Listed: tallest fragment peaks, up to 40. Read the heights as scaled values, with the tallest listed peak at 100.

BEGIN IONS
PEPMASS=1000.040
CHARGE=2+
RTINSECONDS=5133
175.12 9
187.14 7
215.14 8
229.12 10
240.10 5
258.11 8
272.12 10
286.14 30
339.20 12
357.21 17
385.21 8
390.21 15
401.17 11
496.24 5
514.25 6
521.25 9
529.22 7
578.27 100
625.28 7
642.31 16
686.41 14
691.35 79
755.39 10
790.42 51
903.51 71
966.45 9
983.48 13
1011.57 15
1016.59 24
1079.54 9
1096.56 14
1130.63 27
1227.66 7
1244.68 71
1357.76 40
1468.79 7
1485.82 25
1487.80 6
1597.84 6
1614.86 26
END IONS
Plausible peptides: {"IDGVEQLNNILVIGMTNR": 0.99}
Formula: C85H147N25O28S
Explained intensity: 92%
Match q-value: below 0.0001
Measured neutral mass: 1998.065 Da
Stretches of unproven order: I1-D2, T16-N17
Assignments: [(175.12, "y1"), (229.12, "b2"), (240.10, "internal-EQ-H2O"), (258.11, "internal-EQ"), (272.12, "internal-DGV"), (286.14, "b3"), (357.21, "a4"), (385.21, "b4"), (390.21, "y3"), (401.17, "internal-DGVE"), (496.24, "b5-H2O"), (514.25, "b5"), (521.25, "y4"), (578.27, "y5"), (625.28, "b6-NH3"), (642.31, "b6"), (691.35, "y6"), (755.39, "b7"), (790.42, "y7"), (903.51, "y8"), (966.45, "b9-NH3"), (983.48, "b9"), (1016.59, "y9"), (1079.54, "b10-NH3"), (1096.56, "b10"), (1130.63, "y10"), (1227.66, "y11-NH3"), (1244.68, "y11"), (1357.76, "y12"), (1468.79, "y13-NH3"), (1485.82, "y13"), (1597.84, "y14-NH3"), (1614.86, "y14")]

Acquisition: Sample origin: Nasonia vitripennis. Digestion enzyme: trypsin. The experiment used Q Exactive HF as its mass spectrometer.